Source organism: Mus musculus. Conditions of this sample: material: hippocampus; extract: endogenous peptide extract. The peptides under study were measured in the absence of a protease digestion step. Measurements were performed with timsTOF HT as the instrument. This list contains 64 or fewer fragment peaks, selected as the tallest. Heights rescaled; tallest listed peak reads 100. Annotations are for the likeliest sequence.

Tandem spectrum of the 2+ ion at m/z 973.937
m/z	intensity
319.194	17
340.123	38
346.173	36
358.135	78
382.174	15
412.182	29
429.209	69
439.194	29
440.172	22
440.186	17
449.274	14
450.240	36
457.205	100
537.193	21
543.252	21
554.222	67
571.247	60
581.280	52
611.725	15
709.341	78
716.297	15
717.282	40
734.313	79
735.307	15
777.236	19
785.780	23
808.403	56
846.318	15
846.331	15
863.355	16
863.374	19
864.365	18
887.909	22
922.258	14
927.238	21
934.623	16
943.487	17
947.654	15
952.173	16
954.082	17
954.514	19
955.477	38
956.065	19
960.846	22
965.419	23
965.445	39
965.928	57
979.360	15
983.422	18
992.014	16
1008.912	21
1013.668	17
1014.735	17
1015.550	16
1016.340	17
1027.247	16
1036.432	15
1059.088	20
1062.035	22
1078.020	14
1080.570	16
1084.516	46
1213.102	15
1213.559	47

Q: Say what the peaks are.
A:
y_3 +TAK	319.194
y_4 +M	450.240
y_5 +M	581.280
y_6 +Q	709.341
y_7 +V	808.403
y_8 +F	955.477
y_9 +E	1084.516
y_10 +E	1213.559
y_15^2	887.909
b_4	358.135
b_5 +V	457.205
b_6 +N	571.247
b_7 +Y	734.313
b_8 +E	863.355
b_4-H2O	340.123
b_5-H2O	439.194
b_5-NH3	440.172
b_6-NH3	554.222
b_7-H2O	716.297
b_7-NH3	717.282
b_8-NH3	846.331
a_5	429.209
a_6	543.252
precursor-NH3^2	965.419

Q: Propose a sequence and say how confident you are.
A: GDGQVNYEEFVQMMTAK - 0.99

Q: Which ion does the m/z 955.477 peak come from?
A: m/z 955.477 is identified as y_8, representing the last 8 residues (FVQMMTAK), charge 1+.

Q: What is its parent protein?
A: Calmodulin-1 (Calm1, P0DP26), residues 133 to 149 (other genes whose proteins hold it: 1).

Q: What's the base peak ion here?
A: Peak at m/z 457.205, assigned b_5: the first 5 residues (GDGQV), charge 1+.

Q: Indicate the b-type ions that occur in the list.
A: b4, b5, b6, b7 and b8.